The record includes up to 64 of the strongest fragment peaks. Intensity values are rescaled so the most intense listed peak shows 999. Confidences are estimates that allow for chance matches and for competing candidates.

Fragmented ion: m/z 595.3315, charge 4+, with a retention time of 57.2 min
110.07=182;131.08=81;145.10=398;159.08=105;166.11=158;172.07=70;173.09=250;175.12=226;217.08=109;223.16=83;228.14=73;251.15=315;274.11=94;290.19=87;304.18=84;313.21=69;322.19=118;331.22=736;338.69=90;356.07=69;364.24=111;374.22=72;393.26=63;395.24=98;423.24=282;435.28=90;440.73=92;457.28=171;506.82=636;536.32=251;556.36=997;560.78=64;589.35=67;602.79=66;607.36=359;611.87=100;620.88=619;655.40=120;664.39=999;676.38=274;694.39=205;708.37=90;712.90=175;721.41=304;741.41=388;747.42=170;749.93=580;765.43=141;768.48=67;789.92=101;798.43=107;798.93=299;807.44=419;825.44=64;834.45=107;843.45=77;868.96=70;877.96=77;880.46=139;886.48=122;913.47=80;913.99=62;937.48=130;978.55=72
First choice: TALHLASANGNSEVVQLLLDRR as its M+1 isotope (90%)
Elemental formula: C101H173N33O33
Backbone bonds with an ion: 16 of 21
Peak identities:
mz,ion
664.39,y_11 2+
556.36,y_9 2+
331.22,y_2
506.82,y_8 2+
620.88,y_10 2+
749.93,y_13 2+
145.10,a_2
741.41,y_13-NH3 2+
607.36,b_6
251.15,int LH
721.41,y_12 2+
798.93,y_14-NH3 2+ M+1
423.24,b_4
676.38,b_7-H2O
536.32,b_5
173.09,b_2
175.12,y_1
694.39,b_7
110.07,immonium H
712.90,y_12-NH3 2+
457.28,y_7 2+
747.42,b_8-H2O
166.11,y_2 2+
765.43,b_8
655.40,y_5-NH3
322.19,int ALH
364.24,int LHL
217.08,int SE
798.43,y_14-NH3 2+
159.08,int AS
611.87,y_10-H2O 2+
395.24,a_4
338.69,b_7-H2O 2+
435.28,int ALHL
304.18,b_6 2+
223.16,int LH-CO
131.08,int AS-CO
228.14,int VQ
374.22,b_8-H2O 2+
172.07,int NG
313.21,y_2-H2O
589.35,b_6-H2O
768.48,y_6-NH3
560.78,b_12-NH3 2+
393.26,y_6 2+

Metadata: The sample derives from Homo sapiens. enzyme=trypsin. Fragmentation method: HCD.